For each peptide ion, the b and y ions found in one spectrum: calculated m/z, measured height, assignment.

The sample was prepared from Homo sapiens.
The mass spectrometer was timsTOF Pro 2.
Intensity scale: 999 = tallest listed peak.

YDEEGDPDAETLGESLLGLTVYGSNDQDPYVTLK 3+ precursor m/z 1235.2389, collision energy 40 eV
361.245	432	y3
460.313	142	y4
668.823	687	y12++
709.231	64	b6
720.429	999	y6
750.354	361	y13++
835.456	510	y7
850.412	446	y15++
921.311	71	b8
935.465	503	y17++
963.515	220	y8
992.007	418	y18++
1092.065	602	y20++
1121.391	453	b10
1185.097	326	y22++
1192.584	354	y10
1279.616	369	y11
1336.638	248	y12
1356.684	383	y25++
1499.701	78	y13
1521.586	205	b14
1598.770	198	y14

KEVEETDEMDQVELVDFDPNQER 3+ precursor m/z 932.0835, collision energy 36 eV
304.162	379	y2
357.213	359	b3
432.220	645	y3
486.256	287	b4
510.723	374	y8++
560.257	353	y9++
603.745	405	b10++
615.298	323	b5
616.799	246	y10++
643.316	999	y5
667.774	389	b11++
681.320	389	y11++
716.346	149	b6
717.309	292	b12++
730.854	415	y12++
758.343	656	y6
781.830	989	b13++
838.372	451	b14++
887.906	338	b15++
905.411	594	y7
945.420	108	b16++
960.416	645	b8
1018.954	374	b17++
1020.438	430	y8
1076.467	333	b18++
1090.476	297	y18++
1091.456	128	b9
1119.506	574	y9
1206.483	51	b10
1232.591	118	y10
1334.542	118	b11
1361.633	430	y11
1433.610	143	b12
1562.653	195	b13
1675.737	174	b14

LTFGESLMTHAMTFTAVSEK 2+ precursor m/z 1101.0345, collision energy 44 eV
276.155	303	y2
363.187	999	y3
533.293	936	y5
879.428	430	b8
1013.497	619	y9
1117.535	177	b10
1188.572	961	b11
1453.681	152	y13

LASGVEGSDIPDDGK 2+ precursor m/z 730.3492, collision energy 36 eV
319.161	261	y3
428.250	387	b5
531.241	999	y5
614.314	196	b7
644.325	387	y6
759.352	257	y7
816.373	135	b9
846.384	126	y8
903.405	298	y9
929.457	147	b10
1032.448	196	y10
1131.516	290	y11
1188.538	98	y12
1275.570	249	y13
1346.607	37	y14

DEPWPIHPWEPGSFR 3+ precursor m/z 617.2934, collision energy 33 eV
322.187	246	y2
556.767	528	y9++
563.294	999	y5
661.836	549	y11++
692.336	190	y6
803.402	295	y13++
975.468	274	y8
1322.664	162	y11

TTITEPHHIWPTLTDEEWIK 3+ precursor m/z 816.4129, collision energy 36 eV
417.234	485	b4
446.276	716	y3
515.769	52	b9++
608.809	641	b10++
616.314	300	y10++
643.330	312	b6
657.336	485	b11++
704.361	306	y5
707.859	600	b12++
709.354	352	y11++
764.401	404	b13++
765.896	260	y12++
780.389	572	b7
814.925	456	b14++
819.388	335	y6
834.425	445	y13++
917.448	237	b8
920.436	139	y7
951.481	537	y15++
1016.002	294	y16++
1030.532	133	b9
1033.520	231	y8
1066.526	999	y17++
1123.068	364	y18++
1134.568	404	y9
1173.592	248	y19++
1216.611	52	b10
1231.620	214	y10
1417.700	162	y11

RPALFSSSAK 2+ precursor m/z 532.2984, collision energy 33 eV
392.214	445	y4
438.282	652	b4
585.351	652	b5
626.314	999	y6
672.383	749	b6
739.398	576	y7
759.415	543	b7
846.447	630	b8
917.484	510	b9

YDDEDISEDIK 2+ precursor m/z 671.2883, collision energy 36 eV
260.197	312	y2
279.098	257	b2
375.224	234	y3
394.124	293	b3
504.266	206	y4
523.167	284	b4
591.298	999	y5
638.194	133	b5
704.383	596	y6
751.278	87	b6
819.409	302	y7
838.310	582	b7
948.452	330	y8
1063.479	586	y9
1082.380	293	b9
1178.506	257	y10

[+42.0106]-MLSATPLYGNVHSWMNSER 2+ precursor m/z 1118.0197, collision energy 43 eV
374.174	164	b3
546.259	999	b5
636.277	547	y5
756.396	150	b7
822.356	616	y6
909.388	137	y7
1145.516	657	y9
1326.651	561	b12
1689.780	794	y14

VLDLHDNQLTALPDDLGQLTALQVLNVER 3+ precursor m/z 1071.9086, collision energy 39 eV
304.162	566	y2
328.187	448	b3
517.273	559	y4
571.830	401	y10++
575.299	928	b10++
610.817	621	b11++
628.372	79	y11++
630.357	511	y5
667.359	614	b12++
729.425	417	y6
830.912	841	b15++
857.484	677	y7
887.455	787	b16++
915.965	378	b17++
941.007	999	y17++
970.568	614	y8
979.995	716	b18++
997.549	417	y18++
1036.537	433	b19++
1041.605	79	y9
1083.592	716	y20++
1087.060	700	b20++
1122.579	582	b21++
1142.653	606	y10
1149.590	165	b10
1179.121	684	b22++
1220.627	401	b11
1255.737	503	y11
1292.684	708	b24++
1333.711	378	b12
1349.227	566	b25++
1406.248	464	b26++
1455.782	354	b27++

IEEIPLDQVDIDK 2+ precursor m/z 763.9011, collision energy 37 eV
243.134	902	b2
372.177	999	b3
375.224	72	y3
485.261	556	b4
490.251	491	y4
717.378	145	y6
832.405	564	y7
1042.542	451	y9
1152.578	218	b10
1155.626	201	y10
1284.668	72	y11
1413.711	201	y12

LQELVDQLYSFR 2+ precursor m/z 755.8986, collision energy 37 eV
242.150	681	b2
371.193	570	b3
409.219	999	y3
484.277	977	b4
572.283	681	y4
583.345	274	b5
685.367	348	y5
698.372	326	b6
813.425	178	y6
928.452	851	y7
1027.521	681	y8
1140.605	67	y9
1269.647	703	y10